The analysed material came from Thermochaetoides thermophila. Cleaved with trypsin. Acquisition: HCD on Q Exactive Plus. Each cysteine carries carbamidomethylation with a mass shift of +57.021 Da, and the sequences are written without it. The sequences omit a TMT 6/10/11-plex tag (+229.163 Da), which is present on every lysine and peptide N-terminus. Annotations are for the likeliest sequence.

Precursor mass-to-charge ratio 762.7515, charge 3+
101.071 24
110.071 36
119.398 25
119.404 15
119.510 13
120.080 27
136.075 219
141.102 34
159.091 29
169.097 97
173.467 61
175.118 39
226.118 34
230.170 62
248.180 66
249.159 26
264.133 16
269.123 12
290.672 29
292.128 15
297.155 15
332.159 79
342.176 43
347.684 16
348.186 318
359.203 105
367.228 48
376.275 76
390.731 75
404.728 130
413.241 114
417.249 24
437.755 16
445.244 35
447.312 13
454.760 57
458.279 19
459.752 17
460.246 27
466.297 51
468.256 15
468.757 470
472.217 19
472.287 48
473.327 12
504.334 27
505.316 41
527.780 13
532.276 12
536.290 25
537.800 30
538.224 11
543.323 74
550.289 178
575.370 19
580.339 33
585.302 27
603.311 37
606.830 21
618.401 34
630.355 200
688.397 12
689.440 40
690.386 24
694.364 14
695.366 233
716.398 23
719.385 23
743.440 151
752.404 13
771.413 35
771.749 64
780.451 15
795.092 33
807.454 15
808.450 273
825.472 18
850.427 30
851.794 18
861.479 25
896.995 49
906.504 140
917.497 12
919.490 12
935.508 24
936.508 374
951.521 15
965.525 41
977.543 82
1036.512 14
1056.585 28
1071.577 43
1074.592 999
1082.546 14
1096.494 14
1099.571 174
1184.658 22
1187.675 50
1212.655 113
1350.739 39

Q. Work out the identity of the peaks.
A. y1 (175.118), y3 (359.203), y4 (472.287), y5 (543.323), y6 (630.355), y7 (743.440), y8 (906.504), y9 (977.543), y10 (1074.592), y10(2+) (537.800), y11 (1187.675), y12 (1350.739), b1 (367.228), b2 (466.297), b3 (580.339), b3(2+) (290.672), b4 (695.366), b4(2+) (348.186), b5 (808.450), b5(2+) (404.728), b6 (936.508), b6(2+) (468.757), b7 (1099.571), b7(2+) (550.289), b8 (1212.655), b8(2+) (606.830), y3-17 (342.176), y8-17(2+) (445.244), b6-17 (919.490), b6-18(2+) (459.752), b6-17(2+) (460.246), b7-17 (1082.546), a5 (780.451), a7 (1071.577), a8 (1184.658), int. PA-28 (141.102), int. PA (169.097), int. QY-28 (264.133), int. QY (292.128), int. PAY (332.159), int. PAYLS (532.276), int. PAYLSA (603.311), Imm-Q (101.071), Imm-H (110.071), Imm-Y (136.075), tag ion (230.170)

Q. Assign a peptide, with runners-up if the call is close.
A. HVNDLQYLPAYLSAIPSR
Assignment confidence: very strong
Could also be: none